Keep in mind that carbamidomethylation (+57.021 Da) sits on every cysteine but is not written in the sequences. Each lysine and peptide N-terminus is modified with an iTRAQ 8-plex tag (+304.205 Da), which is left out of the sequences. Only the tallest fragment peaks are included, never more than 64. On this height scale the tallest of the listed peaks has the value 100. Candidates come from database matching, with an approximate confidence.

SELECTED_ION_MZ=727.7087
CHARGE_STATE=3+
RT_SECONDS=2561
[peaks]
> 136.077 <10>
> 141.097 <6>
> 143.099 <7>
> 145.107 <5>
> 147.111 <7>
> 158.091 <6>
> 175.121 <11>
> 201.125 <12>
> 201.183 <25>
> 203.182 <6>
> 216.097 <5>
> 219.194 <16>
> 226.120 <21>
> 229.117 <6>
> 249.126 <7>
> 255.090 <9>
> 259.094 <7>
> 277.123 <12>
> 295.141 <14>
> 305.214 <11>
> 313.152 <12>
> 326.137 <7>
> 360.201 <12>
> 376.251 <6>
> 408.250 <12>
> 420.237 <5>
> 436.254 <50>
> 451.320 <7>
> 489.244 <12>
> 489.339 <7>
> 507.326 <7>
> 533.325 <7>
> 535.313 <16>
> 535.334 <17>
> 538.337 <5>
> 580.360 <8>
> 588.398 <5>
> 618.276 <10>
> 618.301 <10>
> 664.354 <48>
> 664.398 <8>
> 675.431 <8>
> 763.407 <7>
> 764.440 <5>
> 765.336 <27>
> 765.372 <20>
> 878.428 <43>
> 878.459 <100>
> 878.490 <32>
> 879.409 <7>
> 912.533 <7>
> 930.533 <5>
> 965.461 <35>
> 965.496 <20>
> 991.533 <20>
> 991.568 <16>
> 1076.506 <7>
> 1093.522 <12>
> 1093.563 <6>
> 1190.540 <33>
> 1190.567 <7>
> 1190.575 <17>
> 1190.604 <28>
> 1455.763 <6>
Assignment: MVEVDIPQSLFEEQGR 0.99
Molecular formula: C88[13C]7H153N24[15N]O31S | Monoisotopic mass: 2180.1090 Da | Mass error: -2.2 ppm | Explained intensity: 47% | Backbone bonds with an ion: 12 of 15 | Measured neutral mass: 2180.104 Da
Fragment matches: y1-NH3 (158.091), y1 (175.121), internal QS (216.097), internal VE (229.117), internal PQS-H2O (295.141), internal PQS (313.152), y3 (360.201), b1 (436.254), y4 (489.244), a2 (507.326), b2 (535.313), y5 (618.276), b3 (664.354), y7 (878.428), b5 (878.459), y8 (965.461), b6 (991.533), y9-NH3 (1076.506), y9 (1093.522), y10 (1190.575)

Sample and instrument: Sample origin: Arachis hypogaea. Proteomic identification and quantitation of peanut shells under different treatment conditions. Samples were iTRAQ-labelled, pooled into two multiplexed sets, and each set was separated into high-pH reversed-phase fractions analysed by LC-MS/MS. Experimental condition: run type: fraction series; material: shell; extract: high-pH reversed-phase peptide fraction; itraq channels: mixed treatment conditions. Peptides were generated by digestion with trypsin. The spectra were recorded on TripleTOF 5600.